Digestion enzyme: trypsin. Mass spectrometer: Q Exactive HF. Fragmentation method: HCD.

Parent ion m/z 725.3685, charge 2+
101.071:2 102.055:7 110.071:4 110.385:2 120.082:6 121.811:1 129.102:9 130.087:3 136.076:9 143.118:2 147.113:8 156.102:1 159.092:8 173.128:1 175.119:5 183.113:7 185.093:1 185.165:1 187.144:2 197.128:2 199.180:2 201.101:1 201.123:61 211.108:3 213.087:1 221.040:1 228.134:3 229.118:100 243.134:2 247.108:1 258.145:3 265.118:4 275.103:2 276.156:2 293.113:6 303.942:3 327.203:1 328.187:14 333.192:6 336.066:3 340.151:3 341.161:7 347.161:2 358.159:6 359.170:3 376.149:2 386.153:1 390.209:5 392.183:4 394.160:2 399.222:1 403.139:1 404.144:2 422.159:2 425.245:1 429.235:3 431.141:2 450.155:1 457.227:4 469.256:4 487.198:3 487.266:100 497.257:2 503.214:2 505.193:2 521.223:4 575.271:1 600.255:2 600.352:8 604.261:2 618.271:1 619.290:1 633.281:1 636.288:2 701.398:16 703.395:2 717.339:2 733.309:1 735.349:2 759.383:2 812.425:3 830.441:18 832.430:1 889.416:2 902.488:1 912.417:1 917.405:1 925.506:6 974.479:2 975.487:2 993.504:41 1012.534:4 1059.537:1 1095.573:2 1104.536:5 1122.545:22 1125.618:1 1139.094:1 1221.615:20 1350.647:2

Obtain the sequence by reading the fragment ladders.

Since the precursor at m/z 725.3685 has charge 2+, its neutral mass is 1448.722 Da.

The y series is read from the C-terminus and starts from water plus a proton (19.018):
y1 147.113: +128.095 = K
y2 333.192: +186.079 = W
y4 487.266: +154.074 = a mass that would fit G + P
y5 600.352: +113.086 = L/I
y6 701.398: +101.046 = T
y7 830.441: +129.043 = E
y8 993.504: +163.063 = Y
y9 1122.545: +129.041 = E
y10 1221.615: +99.070 = V
y11 1350.647: +129.032 = E
What remains between the final y ion and the whole peptide (MH+)? 99.08 = V

b series read N-terminus first; origin at a proton (1.007):
b2 229.118: +228.111 = a mass that would fit D + L/I, or E + V, or M + P
b3 328.187: +99.069 = V
b4 457.227: +129.040 = E

These steps get as far as VEVEYETL[154.074 Da]WK, leaving the gaps open. Each L may be isoleucine.

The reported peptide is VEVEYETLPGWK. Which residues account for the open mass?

Gap 154.074 -> PG (154.074)
Its calculated mass is 1448.719 Da, and the precursor gives 1448.722.

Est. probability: 99%
Peaks accounted for:
y1: 147.113
y2: 333.192
y4: 487.266
y5: 600.352
y6: 701.398
y7: 830.441
y8: 993.504
y8++: 497.257
y9: 1122.545
y10: 1221.615
y11: 1350.647
b2: 229.118
b3: 328.187
b4: 457.227
y1-H2O: 129.102
y1-NH3: 130.087
y4-H2O: 469.256
y7-H2O: 812.425
y8-H2O: 975.487
y9-H2O: 1104.536
b2-H2O: 211.108
a2: 201.123
a4: 429.235
int EY-CO: 265.118
int EY-H2O: 275.103
int EY: 293.113
int EVE-H2O: 340.151
int PGW: 341.161
int EVE: 358.159
int YET-H2O: 376.149
int VEY: 392.183
int YET: 394.160
int EYE-H2O: 404.144
int EYE: 422.159
int EVEY: 521.223
immonium E: 102.055
immonium Y: 136.076
immonium W: 159.092